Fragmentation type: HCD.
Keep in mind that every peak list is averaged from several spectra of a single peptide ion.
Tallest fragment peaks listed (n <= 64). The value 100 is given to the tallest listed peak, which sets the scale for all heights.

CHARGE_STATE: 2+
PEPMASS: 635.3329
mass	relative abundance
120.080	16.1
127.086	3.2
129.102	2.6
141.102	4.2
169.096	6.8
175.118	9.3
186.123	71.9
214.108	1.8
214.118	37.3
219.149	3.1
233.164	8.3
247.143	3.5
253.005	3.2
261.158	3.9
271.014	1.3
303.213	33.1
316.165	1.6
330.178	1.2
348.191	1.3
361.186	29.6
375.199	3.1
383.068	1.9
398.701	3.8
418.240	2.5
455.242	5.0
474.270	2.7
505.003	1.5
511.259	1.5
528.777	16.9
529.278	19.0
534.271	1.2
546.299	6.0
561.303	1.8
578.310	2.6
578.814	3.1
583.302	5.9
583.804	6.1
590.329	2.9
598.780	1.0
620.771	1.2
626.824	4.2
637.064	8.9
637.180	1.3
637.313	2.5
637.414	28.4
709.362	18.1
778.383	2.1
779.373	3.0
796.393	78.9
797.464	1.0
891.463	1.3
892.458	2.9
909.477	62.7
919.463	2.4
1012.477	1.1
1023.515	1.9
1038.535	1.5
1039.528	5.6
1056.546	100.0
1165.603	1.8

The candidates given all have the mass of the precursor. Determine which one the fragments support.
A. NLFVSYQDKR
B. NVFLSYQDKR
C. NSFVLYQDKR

Option: B; peptide: NVFLSYQDKR. Number of matched b and y ions: 11 for A, 16 for B and 7 for C.

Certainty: 0.99
Labelled peaks: {"175.118": "y1", "303.213": "y2", "418.240": "y3", "546.299": "y4", "709.362": "y5", "796.393": "y6", "398.701": "y6 2+", "909.477": "y7", "455.242": "y7 2+", "1056.546": "y8", "528.777": "y8 2+", "578.310": "y9 2+", "214.118": "b2", "361.186": "b3", "474.270": "b4", "561.303": "b5", "778.383": "y6-H2O", "779.373": "y6-NH3", "891.463": "y7-H2O", "892.458": "y7-NH3", "1038.535": "y8-H2O", "1039.528": "y8-NH3", "186.123": "a2", "626.824": "precursor-NH3 2+", "219.149": "int(VF-CO)", "233.164": "int(FL-CO)", "247.143": "int(VF)", "261.158": "int(FL)", "330.178": "int(FLS-H2O)", "348.191": "int(FLS)", "511.259": "int(FLSY)", "120.080": "immonium F", "529.278": "y8 2+ isotope", "578.814": "y9 2+ isotope"}